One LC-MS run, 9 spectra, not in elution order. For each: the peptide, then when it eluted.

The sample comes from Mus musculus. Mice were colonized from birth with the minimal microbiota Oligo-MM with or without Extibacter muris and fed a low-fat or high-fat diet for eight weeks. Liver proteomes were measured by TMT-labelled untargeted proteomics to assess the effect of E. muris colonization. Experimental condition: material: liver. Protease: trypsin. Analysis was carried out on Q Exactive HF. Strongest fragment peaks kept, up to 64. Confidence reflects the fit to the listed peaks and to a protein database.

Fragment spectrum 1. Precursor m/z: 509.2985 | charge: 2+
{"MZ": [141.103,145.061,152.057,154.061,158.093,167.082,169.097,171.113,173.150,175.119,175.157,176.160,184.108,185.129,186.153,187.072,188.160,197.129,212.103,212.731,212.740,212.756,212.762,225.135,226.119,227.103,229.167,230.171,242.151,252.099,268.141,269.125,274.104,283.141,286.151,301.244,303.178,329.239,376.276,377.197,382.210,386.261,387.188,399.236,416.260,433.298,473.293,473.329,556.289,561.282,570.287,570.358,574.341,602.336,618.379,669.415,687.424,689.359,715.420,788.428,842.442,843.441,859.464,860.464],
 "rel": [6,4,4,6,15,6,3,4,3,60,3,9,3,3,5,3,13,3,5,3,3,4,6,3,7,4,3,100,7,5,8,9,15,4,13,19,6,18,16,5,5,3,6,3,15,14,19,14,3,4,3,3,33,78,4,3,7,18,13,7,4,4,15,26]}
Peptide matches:
- [+229.1629]-VSGELQR [good]
- [+229.1629]-VGSELQR [speculative]
Two adjacent residues could be the other way round.
Identified fragments (first sequence):
230.171  tag ion
602.336  b(4)
175.119  y(1)
574.341  a(4)
301.244  a(1)
473.293  b(3)
329.239  b(1)
689.359  y(6)
158.093  y(1)-NH3
416.260  y(3)
274.104  internal SGE
715.420  b(5)
286.151  y(2)-NH3
687.424  a(5)
303.178  y(2)
387.188  internal SGEL
399.236  y(3)-NH3
Eluted at 35.4 min

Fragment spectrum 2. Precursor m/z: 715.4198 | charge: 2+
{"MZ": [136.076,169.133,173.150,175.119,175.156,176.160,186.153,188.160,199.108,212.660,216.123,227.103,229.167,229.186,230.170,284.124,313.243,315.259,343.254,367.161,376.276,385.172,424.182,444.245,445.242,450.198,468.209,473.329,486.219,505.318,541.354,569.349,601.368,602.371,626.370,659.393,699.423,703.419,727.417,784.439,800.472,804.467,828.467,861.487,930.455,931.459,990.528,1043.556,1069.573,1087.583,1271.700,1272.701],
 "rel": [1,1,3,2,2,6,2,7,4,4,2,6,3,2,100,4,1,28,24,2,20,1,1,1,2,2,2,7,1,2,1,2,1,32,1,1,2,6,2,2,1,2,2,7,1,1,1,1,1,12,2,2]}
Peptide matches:
- [+229.1629]-LPEGTTPEK[+229.1629] [firm]
Identified fragments:
230.170  tag ion
602.371  y(3)
315.259  a(1)
343.254  b(1)
376.276  y(1)
1087.583  y(8)
861.487  y(6)
703.419  y(4)
227.103  internal PE
199.108  internal TP
284.124  internal PEG
569.349  b(3)
505.318  y(2)
727.417  b(5)
828.467  b(6)
804.467  y(5)
699.423  a(5)
541.354  a(3)
486.219  internal PEGTT
800.472  a(6)
1069.573  y(8)-H2O
626.370  b(4)
990.528  y(7)
385.172  internal PEGT
Eluted at 53.2 min

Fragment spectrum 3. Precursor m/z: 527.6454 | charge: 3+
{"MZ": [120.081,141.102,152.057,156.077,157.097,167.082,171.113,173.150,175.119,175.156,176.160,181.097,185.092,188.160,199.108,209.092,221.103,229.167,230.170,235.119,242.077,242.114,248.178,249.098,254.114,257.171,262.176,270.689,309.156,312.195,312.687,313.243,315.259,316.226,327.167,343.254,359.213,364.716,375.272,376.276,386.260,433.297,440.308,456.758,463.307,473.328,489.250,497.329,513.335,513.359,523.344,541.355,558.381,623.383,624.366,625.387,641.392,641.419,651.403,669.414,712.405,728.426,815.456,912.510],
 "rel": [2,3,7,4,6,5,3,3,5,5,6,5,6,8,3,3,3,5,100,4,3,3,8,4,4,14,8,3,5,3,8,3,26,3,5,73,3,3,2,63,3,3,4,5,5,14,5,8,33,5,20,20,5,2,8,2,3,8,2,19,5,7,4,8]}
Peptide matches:
- [+229.1629]-IPTQPSSQHK[+229.1629] [firm]
Identified fragments:
230.170  tag ion
343.254  b(1)
376.276  y(1)
513.335  y(2)
315.259  a(1)
541.355  b(3)
523.344  b(3)-H2O
669.414  b(4)
257.171  y(2) 2+
624.366  y(3)-NH3
641.419  a(4)
912.510  y(6)
312.687  y(3)-NH3 2+
728.426  y(4)
185.092  internal PS
157.097  internal PS-CO
181.097  internal PT-H2O
327.167  internal PTQ
309.156  internal PTQ-H2O
456.758  y(6) 2+
167.082  internal PS-H2O
513.359  a(3)
815.456  y(5)
440.308  b(2)
199.108  internal PT
171.113  internal PT-CO
364.716  y(4) 2+
641.392  y(3)
623.383  y(3)-H2O
651.403  b(4)-H2O
Eluted at 37.5 min

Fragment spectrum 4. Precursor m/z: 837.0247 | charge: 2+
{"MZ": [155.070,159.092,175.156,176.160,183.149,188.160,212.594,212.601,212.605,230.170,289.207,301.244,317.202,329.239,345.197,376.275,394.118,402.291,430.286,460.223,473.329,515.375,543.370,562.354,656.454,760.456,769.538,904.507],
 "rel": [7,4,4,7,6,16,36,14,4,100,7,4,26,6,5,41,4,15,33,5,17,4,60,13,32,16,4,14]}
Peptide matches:
- [+229.1629]-SLLLIGSPTWK[+229.1629] [firm]
Identified fragments:
230.170  tag ion
543.370  b(3)
376.275  y(1)
430.286  b(2)
656.454  b(4)
317.202  b(1)
760.456  y(4)
402.291  a(2)
904.507  y(6)
562.354  y(2)
289.207  a(1)
769.538  b(5)
159.092  imm(W)
515.375  a(3)
Eluted at 96.2 min

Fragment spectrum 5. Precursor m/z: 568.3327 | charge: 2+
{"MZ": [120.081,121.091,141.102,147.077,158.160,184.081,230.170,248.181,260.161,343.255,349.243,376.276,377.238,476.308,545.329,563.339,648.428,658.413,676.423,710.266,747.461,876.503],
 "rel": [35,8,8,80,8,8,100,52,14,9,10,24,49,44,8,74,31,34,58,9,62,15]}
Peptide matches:
- [+229.1629]-FVSLAELQ [firm]
Identified fragments:
230.170  tag ion
147.077  y(1)
563.339  b(3)
747.461  b(5)
676.423  b(4)
377.238  b(1)
476.308  b(2)
120.081  imm(F)
658.413  b(4)-H2O
648.428  a(4)
876.503  b(6)
260.161  y(2)
349.243  a(1)
545.329  b(3)-H2O
Eluted at 98.0 min

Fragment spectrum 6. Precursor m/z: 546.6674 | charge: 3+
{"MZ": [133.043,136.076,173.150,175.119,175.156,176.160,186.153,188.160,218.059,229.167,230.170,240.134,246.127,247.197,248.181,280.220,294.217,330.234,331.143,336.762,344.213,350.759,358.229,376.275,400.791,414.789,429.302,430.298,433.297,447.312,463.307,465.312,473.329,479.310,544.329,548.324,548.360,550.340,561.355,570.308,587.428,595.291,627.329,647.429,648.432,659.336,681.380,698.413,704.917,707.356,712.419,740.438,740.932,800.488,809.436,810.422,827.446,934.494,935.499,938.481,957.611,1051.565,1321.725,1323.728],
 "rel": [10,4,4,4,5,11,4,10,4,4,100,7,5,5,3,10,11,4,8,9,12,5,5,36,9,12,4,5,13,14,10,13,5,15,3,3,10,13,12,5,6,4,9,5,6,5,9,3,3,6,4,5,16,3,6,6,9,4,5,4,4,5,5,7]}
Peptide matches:
- [+229.1629]-K[+229.1629]LQEMSSK[+229.1629] [firm]
Identified fragments:
230.170  tag ion
376.275  y(1)
479.310  b(4) 2+
550.340  y(3)
414.789  b(3) 2+
294.217  b(1) 2+
463.307  y(2)
681.380  y(4)
810.422  y(5)
587.428  b(1)
350.759  b(2) 2+
1051.565  y(7)
938.481  y(6)
957.611  b(4)
Eluted at 46.4 min

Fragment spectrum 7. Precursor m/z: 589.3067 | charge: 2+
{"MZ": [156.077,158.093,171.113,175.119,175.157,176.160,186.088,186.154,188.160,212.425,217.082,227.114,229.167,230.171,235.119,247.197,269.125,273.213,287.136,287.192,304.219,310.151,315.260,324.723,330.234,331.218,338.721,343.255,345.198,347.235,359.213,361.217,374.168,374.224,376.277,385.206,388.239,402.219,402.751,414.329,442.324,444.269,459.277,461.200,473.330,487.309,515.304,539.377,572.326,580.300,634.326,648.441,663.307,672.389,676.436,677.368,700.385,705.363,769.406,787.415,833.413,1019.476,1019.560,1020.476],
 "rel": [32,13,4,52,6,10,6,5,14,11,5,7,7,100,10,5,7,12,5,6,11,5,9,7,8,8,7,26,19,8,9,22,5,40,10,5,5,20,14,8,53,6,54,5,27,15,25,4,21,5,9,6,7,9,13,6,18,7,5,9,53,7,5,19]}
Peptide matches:
- [+229.1629]-DGLGQSSER [firm]
Identified fragments:
230.171  tag ion
833.413  y(8)
175.119  y(1)
374.224  a(2)
515.304  b(3)
572.326  b(4)
402.219  b(2)
345.198  b(1)
700.385  b(5)
487.309  a(3)
158.093  y(1)-NH3
672.389  a(5)
787.415  b(6)
663.307  y(6)
461.200  y(4)-NH3
374.168  y(3)-NH3
769.406  b(6)-H2O
580.300  p-H2O 2+
287.136  y(2)-NH3
Eluted at 27.9 min

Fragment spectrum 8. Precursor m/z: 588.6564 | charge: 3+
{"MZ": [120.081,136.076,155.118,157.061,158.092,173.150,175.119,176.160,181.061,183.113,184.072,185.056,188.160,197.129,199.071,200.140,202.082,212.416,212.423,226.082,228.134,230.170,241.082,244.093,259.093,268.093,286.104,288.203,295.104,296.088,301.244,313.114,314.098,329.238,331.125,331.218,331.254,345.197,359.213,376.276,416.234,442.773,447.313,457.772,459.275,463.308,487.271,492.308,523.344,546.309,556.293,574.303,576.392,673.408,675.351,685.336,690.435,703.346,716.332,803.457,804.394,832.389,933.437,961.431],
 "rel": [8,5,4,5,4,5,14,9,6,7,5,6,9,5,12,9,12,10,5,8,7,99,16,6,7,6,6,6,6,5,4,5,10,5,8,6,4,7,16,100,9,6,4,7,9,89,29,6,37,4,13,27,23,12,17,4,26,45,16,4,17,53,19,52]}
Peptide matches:
- [+229.1629]-EGASEEEINLSK[+229.1629] [good]
Identified fragments:
376.276  y(1)
230.170  tag ion
463.308  y(2)
832.389  b(6)
961.431  b(7)
703.346  b(5)
487.271  b(3)
574.303  b(4)
690.435  y(4)
576.392  y(3)
933.437  a(7)
675.351  a(5)
804.394  a(6)
359.213  b(1)
241.082  internal EE-H2O
556.293  b(4)-H2O
673.408  y(4)-NH3
200.140  internal IN-CO
416.234  b(2)
459.275  a(3)
228.134  internal IN
259.093  internal EE
331.218  a(1)
685.336  b(5)-H2O
546.309  a(4)
Eluted at 58.9 min

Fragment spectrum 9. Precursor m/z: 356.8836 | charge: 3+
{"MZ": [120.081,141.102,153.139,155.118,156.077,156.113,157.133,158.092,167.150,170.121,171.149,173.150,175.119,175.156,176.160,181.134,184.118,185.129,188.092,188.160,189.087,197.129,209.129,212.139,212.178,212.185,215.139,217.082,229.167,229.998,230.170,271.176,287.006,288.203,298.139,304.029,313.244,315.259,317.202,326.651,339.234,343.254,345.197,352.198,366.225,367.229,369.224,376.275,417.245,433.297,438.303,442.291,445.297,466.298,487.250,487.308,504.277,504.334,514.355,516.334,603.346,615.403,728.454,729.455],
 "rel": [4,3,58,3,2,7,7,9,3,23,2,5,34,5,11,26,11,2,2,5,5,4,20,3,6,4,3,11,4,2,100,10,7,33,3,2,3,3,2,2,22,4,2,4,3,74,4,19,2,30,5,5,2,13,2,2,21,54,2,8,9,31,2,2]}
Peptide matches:
- [+229.1629]-HVVSEIR [firm]
Identified fragments:
230.170  tag ion
367.229  b(1)
175.119  y(1)
288.203  y(2)
339.234  a(1)
504.277  y(4)
209.129  y(3) 2+
466.298  b(2)
184.118  b(1) 2+
271.176  y(2)-NH3
603.346  y(5)
158.092  y(1)-NH3
438.303  a(2)
417.245  y(3)
487.250  y(4)-NH3
Eluted at 28.9 min